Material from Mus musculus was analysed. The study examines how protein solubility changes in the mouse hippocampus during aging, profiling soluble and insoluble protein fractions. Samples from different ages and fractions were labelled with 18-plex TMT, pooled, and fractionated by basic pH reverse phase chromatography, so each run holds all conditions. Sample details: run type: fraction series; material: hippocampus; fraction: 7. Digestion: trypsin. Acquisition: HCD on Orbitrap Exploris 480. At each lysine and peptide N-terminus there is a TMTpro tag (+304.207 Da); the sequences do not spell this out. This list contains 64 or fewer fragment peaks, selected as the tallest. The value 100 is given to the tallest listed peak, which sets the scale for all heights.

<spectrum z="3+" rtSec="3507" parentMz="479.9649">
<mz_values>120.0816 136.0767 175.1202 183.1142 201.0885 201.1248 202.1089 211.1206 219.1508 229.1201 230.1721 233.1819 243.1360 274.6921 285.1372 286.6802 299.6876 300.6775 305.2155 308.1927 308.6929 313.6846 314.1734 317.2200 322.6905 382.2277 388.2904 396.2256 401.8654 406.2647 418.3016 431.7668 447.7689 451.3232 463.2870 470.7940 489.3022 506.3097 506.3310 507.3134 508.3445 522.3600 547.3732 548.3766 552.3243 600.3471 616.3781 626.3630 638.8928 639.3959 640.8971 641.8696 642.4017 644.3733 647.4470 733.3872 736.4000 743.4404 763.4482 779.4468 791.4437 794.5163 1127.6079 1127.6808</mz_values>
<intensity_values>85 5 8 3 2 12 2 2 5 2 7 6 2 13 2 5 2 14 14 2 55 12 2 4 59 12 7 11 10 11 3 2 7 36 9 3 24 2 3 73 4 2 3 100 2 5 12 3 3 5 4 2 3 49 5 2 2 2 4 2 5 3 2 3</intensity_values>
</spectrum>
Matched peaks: y1 +K = 451.3232, y2 +P = 548.3766, y2++ = 274.6921, y3 +V = 647.4470, y4 +F = 794.5163, b1 +T = 406.2647, b2 +T = 507.3134, b3 +H = 644.3733, b3++ = 322.6905, b4 +F = 791.4437, b4++ = 396.2256, b2-H2O = 489.3022, b3-H2O = 626.3630, b3-H2O++ = 313.6846, a3 = 616.3781, a4 = 763.4482, HF internal = 285.1372, imm(F) = 120.0816, cleaved tag = 305.2155
Assignment: TTHFVPK [99%]
Modifications: only the fixed ones; Precursor mass error: +6.4 ppm; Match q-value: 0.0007; Protein: Sentrin-specific protease 2 (Senp2, Q91ZX6); Residues: 265-271; Taxon: Mus musculus; Measured neutral mass: 1436.873 Da; Order taken from the database: none